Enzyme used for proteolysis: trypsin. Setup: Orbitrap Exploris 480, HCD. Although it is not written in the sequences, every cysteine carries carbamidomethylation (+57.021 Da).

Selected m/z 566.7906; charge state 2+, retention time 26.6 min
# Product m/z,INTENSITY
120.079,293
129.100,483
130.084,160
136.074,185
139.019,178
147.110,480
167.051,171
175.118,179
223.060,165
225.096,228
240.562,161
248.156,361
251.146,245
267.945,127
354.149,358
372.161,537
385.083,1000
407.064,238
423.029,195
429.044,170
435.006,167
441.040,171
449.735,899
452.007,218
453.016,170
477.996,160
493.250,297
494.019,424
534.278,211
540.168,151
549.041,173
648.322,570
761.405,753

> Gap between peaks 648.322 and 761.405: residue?
Spacing 113.083 -> leucine or isoleucine (L/I), residue mass 113.084.

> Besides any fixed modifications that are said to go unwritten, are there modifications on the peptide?
None to report.

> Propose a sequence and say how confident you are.
1. FSHLNSAQTK | 99%

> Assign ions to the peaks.
| m/z | ion |
|---|---|
| 120.079 | imm. F |
| 129.100 | y1-H2O |
| 130.084 | y1-NH3 |
| 147.110 | y1 |
| 225.096 | int SH |
| 248.156 | y2 |
| 251.146 | int HL |
| 354.149 | b3-H2O |
| 372.161 | b3 |
| 449.735 | y8^2 |
| 493.250 | y9^2 |
| 534.278 | y5 |
| 648.322 | y6 |
| 761.405 | y7 |

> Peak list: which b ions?
b3.

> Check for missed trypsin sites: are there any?
No, none.